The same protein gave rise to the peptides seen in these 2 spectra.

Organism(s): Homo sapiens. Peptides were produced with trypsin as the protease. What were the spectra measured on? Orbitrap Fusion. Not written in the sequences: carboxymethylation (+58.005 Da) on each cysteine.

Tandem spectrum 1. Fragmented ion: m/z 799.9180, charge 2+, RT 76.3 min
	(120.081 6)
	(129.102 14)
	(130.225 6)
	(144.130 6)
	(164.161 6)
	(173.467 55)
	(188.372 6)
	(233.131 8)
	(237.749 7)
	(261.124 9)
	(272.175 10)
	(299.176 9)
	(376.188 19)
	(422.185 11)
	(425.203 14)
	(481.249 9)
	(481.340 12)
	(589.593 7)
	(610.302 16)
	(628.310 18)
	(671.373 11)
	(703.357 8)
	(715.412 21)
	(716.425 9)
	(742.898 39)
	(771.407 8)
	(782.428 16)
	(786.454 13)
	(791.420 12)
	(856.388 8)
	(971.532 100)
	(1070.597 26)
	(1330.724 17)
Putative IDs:
* GGPGPYVGQAGTATLPR (prob. 0.99)
Fragment assignments:
	(120.081 6) unassigned
	(129.102 14) unassigned
	(130.225 6) unassigned
	(144.130 6) unassigned
	(164.161 6) unassigned
	(173.467 55) unassigned
	(188.372 6) unassigned
	(233.131 8) PY-CO internal
	(237.749 7) unassigned
	(261.124 9) PY internal
	(272.175 10) y2
	(299.176 9) unassigned
	(376.188 19) unassigned
	(422.185 11) unassigned
	(425.203 14) unassigned
	(481.249 9) unassigned
	(481.340 12) unassigned
	(589.593 7) unassigned
	(610.302 16) b7-H2O
	(628.310 18) b7
	(671.373 11) unassigned
	(703.357 8) unassigned
	(715.412 21) y7
	(716.425 9) unassigned
	(742.898 39) y15^2
	(771.407 8) y16^2
	(782.428 16) unassigned
	(786.454 13) y8
	(791.420 12) prec-NH3^2
	(856.388 8) unassigned
	(971.532 100) y10
	(1070.597 26) y11
	(1330.724 17) y13

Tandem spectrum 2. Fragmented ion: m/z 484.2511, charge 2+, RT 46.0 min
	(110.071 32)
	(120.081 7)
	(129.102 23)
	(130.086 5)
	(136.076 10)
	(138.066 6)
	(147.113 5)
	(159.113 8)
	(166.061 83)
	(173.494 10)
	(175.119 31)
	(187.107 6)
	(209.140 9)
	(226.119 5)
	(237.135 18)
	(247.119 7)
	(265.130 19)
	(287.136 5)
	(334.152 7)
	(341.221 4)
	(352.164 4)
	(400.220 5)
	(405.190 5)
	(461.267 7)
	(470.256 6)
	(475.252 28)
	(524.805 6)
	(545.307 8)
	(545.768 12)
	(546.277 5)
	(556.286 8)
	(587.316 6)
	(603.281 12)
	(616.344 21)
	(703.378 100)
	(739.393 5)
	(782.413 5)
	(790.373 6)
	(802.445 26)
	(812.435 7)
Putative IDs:
* (+27.99)-HVSAQLER (prob. 0.90)
Fragment assignments:
	(110.071 32) imm. H
	(120.081 7) unassigned
	(129.102 23) unassigned
	(130.086 5) unassigned
	(136.076 10) unassigned
	(138.066 6) a1
	(147.113 5) unassigned
	(159.113 8) VS-CO internal
	(166.061 83) b1
	(173.494 10) unassigned
	(175.119 31) y1
	(187.107 6) VS internal
	(209.140 9) unassigned
	(226.119 5) unassigned
	(237.135 18) a2
	(247.119 7) b2-H2O
	(265.130 19) b2
	(287.136 5) y2-NH3
	(334.152 7) b3-H2O
	(341.221 4) unassigned
	(352.164 4) b3
	(400.220 5) y3-NH3
	(405.190 5) b4-H2O
	(461.267 7) unassigned
	(470.256 6) unassigned
	(475.252 28) prec-H2O^2
	(524.805 6) unassigned
	(545.307 8) y4
	(545.768 12) unassigned
	(546.277 5) unassigned
	(556.286 8) unassigned
	(587.316 6) unassigned
	(603.281 12) unassigned
	(616.344 21) y5
	(703.378 100) y6
	(739.393 5) unassigned
	(782.413 5) unassigned
	(790.373 6) unassigned
	(802.445 26) y7
	(812.435 7) unassigned

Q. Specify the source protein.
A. Catenin delta-1 (CTNND1, O60716).

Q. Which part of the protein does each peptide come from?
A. HVSAQLER (36-43), GGPGPYVGQAGTATLPR (188-204).

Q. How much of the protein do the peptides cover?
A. The covered part amounts to 25 of 968 residues (3%).